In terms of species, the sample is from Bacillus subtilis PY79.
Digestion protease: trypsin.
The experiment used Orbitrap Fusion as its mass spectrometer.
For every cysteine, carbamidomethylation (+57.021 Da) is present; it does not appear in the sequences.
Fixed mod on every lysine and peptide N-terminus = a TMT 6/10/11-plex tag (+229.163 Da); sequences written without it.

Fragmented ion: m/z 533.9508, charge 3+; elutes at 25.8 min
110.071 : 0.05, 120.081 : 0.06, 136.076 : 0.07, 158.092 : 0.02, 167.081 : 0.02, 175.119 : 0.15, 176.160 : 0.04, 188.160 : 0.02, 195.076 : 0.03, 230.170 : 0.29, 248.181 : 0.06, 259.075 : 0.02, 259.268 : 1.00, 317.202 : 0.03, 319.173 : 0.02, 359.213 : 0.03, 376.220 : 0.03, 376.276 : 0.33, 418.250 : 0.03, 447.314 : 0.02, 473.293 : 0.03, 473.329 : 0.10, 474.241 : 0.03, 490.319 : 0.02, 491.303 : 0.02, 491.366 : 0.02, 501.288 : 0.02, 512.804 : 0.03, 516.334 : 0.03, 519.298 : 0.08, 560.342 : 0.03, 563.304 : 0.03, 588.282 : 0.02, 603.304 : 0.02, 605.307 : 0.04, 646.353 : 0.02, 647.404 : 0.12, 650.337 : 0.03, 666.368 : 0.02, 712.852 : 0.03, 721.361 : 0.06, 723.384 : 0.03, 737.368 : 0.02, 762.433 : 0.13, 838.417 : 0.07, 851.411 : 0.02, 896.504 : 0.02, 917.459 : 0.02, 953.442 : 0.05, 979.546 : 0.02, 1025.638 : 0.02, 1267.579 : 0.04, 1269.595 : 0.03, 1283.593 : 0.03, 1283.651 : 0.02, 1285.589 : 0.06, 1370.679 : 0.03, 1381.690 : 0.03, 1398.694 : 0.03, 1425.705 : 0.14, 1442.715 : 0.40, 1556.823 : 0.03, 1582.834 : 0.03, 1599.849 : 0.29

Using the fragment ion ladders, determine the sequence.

Since the precursor at m/z 533.9508 has charge 3+, its neutral mass is 1598.831 Da.

y-ion series, C-terminus onward, starting at 19.018 (water plus a proton):
y1 175.119: +156.101 = R
y3 647.404: +472.285 = a gap that could be D + K(+229.16)
y4 762.433: +115.029 = D
y ion 1283.651: +521.218 = an unassigned stretch
Mass difference, last y ion to MH+: 316.19 = S with the terminal +229.16

The b ladder begins at 1.007 (a proton) and is read from the N-terminus:
b1 317.202: +316.195 = S with the terminal +229.16
b2 418.250: +101.048 = T
b3 519.298: +101.048 = T
b4 666.368: +147.070 = F
b5 723.384: +57.016 = G
b6 838.417: +115.033 = D
b7 953.442: +115.025 = D
Final b -> MH+ less water: 628.39 = an unassigned stretch

Reading, N- to C-terminus: STTFGDD<472.285>R (unresolved stretches are given as masses).

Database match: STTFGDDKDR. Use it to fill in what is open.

The gap of 472.285 is K[+229.1629]D, calculated 472.285.
Total: 1598.831 Da calculated, 1598.831 Da from the precursor.

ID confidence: 99%
Fragment matches:
- 1599.849: precursor
- 230.170: tag ion
- 175.119: y1
- 762.433: y4
- 647.404: y3
- 519.298: b3
- 838.417: b6
- 120.081: imm F
- 953.442: b7
- 418.250: b2
- 723.384: b5
- 317.202: b1
- 158.092: y1-NH3
- 666.368: b4
- 917.459: y6-NH3
- 1283.651: y9
- 491.303: a3
- 501.288: b3-H2O